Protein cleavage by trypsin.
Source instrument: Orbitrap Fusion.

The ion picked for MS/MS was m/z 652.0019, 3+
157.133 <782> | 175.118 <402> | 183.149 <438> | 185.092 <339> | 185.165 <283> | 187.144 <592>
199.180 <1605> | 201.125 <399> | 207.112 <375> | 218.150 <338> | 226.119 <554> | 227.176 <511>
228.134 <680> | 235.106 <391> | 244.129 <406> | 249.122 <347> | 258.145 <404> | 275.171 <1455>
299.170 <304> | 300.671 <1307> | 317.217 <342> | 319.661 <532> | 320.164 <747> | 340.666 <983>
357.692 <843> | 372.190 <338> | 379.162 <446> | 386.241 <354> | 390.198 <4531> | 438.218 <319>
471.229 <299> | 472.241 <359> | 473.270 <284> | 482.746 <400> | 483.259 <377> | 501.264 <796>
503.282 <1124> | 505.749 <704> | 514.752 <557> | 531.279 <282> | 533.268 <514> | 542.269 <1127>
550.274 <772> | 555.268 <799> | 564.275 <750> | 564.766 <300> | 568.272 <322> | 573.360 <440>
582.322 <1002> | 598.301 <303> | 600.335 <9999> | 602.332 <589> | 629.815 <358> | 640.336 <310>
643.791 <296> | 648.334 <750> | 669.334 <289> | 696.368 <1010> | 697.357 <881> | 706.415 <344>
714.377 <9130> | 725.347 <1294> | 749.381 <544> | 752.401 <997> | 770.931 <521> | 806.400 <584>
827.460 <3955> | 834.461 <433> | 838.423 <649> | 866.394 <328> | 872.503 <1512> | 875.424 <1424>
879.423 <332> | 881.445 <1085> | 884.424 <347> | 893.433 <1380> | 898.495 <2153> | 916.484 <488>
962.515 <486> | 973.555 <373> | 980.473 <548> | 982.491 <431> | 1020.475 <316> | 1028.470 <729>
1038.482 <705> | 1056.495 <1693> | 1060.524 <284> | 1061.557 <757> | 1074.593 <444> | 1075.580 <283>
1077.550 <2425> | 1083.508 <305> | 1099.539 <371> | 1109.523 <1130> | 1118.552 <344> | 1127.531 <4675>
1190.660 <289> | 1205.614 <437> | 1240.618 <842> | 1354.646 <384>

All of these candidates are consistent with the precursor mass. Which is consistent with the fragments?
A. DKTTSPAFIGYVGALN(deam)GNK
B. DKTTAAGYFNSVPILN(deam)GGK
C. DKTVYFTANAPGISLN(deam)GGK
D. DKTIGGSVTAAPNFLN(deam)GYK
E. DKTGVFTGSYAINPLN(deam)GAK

E fits best. Matched b and y ion counts: 2 for A, 1 for B, 1 for C, 4 for D and 24 for E.

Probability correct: 98%
Fragment annotation: y6+ = 600.335 | y7+ = 714.377 | b11+ = 1127.531 | y4+ = 390.198 | y8+ = 827.460 | y9+ = 898.495 | b10+ = 1056.495 | y3+ = 275.171 | b9-H2O+ = 875.424 | b9+ = 893.433 | y6++ = 300.671 | b11-H2O+ = 1109.523 | y5+ = 503.282 | y7-NH3+ = 697.357 | y7++ = 357.692 | b12+ = 1240.618 | b11-H2O++ = 555.268 | b5+ = 501.264 | y10+ = 1061.557 | b11++ = 564.275 | b6+ = 648.334 | b10-H2O+ = 1038.482 | int(IN) = 228.134 | b8+ = 806.400 | b2-H2O+ = 226.119 | b7+ = 749.381 | int(GSYA) = 379.162 | y12+ = 1205.614 | b2+ = 244.129 | y3-NH3+ = 258.145 | y2-NH3+ = 201.125 | int(YA) = 235.106 | b13+ = 1354.646 | b5-H2O+ = 483.259 | int(YA-CO) = 207.112 | a11+ = 1099.539 | int(KTGV) = 386.241 | int(FT) = 249.122 | y4-H2O+ = 372.190 | y2+ = 218.150 | b9-H2O++ = 438.218 | int(AIN) = 299.170 | a5+ = 473.270 | y10++ = 531.279